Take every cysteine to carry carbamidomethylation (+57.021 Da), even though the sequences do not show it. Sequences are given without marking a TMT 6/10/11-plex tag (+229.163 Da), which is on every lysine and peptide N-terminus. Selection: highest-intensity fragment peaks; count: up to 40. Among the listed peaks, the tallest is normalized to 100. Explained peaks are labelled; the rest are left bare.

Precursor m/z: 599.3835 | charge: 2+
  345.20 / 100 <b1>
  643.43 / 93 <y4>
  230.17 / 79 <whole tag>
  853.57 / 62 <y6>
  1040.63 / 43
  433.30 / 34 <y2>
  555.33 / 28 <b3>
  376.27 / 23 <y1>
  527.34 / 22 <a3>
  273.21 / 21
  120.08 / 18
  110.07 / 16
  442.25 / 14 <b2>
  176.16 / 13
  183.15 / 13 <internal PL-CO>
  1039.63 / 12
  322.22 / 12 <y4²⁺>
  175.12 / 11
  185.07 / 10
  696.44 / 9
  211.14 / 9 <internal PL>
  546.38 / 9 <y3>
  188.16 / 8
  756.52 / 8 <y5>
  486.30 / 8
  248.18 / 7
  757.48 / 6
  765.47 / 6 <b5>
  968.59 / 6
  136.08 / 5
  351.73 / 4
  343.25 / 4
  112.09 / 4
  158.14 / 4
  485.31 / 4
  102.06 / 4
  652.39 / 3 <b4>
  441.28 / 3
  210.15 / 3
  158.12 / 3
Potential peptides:
1. DPLPIGK	confident, 99%
Formula: C50[13C]8H98N10[15N]2O14 | Calculated mass: 1196.7535 Da | Share of listed intensity explained: 69% | Bonds covered: 6 of 6 | Residues the ladder does not order: none

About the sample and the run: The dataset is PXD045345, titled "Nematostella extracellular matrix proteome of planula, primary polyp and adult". Origin (species): Nematostella vectensis. Recorded for this sample: material: decellularized mesoglea (extracellular matrix). Proteolytic enzyme: trypsin. Mass spectrometer: Q Exactive.